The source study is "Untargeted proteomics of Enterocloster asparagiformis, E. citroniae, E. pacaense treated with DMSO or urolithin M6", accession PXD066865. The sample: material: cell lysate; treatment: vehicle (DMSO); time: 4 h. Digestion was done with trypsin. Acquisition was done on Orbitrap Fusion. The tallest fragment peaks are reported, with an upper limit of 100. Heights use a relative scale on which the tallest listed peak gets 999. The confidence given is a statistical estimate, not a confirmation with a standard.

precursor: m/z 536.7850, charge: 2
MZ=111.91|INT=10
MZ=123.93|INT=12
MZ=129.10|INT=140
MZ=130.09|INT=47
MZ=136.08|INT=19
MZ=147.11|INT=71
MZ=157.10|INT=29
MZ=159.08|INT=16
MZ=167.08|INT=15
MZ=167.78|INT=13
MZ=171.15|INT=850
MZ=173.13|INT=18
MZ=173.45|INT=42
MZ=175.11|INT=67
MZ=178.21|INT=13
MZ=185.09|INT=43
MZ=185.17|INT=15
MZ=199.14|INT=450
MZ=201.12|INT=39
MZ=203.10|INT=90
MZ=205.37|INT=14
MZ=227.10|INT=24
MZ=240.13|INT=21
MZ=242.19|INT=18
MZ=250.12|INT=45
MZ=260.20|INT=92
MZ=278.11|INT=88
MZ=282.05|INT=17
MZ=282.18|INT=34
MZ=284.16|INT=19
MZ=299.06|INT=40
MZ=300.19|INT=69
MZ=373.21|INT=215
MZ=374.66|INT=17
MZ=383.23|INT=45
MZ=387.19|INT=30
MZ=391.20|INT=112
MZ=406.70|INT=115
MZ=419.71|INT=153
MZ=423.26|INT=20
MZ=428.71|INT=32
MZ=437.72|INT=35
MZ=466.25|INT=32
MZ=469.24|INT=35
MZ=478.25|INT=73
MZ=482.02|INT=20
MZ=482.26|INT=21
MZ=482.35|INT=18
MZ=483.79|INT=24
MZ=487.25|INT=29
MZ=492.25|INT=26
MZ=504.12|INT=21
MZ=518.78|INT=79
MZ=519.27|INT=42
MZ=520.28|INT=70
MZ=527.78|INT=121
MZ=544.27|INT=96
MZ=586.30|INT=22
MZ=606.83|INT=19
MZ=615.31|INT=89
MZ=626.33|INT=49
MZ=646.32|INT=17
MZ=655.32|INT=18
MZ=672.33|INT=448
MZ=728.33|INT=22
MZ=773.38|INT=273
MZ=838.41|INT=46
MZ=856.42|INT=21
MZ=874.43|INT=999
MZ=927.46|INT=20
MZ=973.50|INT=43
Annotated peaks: 147.11 is y1; 373.21 is y3; 487.25 is y4; 544.27 is y5; 615.31 is y6; 672.33 is y7; 773.38 is y8; 387.19 is y8²⁺; 874.43 is y9; 437.72 is y9²⁺; 973.50 is y10; 199.14 is b2; 300.19 is b3; 129.10 is y1-H2O; 130.09 is y1-NH3; 469.24 is y4-H2O; 856.42 is y9-H2O; 428.71 is y9-H2O²⁺; 478.25 is y10-H2O²⁺; 282.18 is b3-H2O; 383.23 is b4-H2O; 171.15 is a2; 527.78 is p-H2O²⁺; 159.08 is internal-TG; 173.13 is internal-VT-CO; 175.11 is internal-TT-CO; 185.09 is internal-TT-H2O; 201.12 is internal-VT; 203.10 is internal-TT; 227.10 is internal-PE
Plausible peptides: {"VVTTGAGNPEK": 0.99}
Modified residues: none; Precursor mass error: -0.6 ppm; Explained intensity: 75%; Bond coverage: 9 of 10; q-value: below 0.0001; Species: [Clostridium] asparagiforme; Observed mass: 1071.555 Da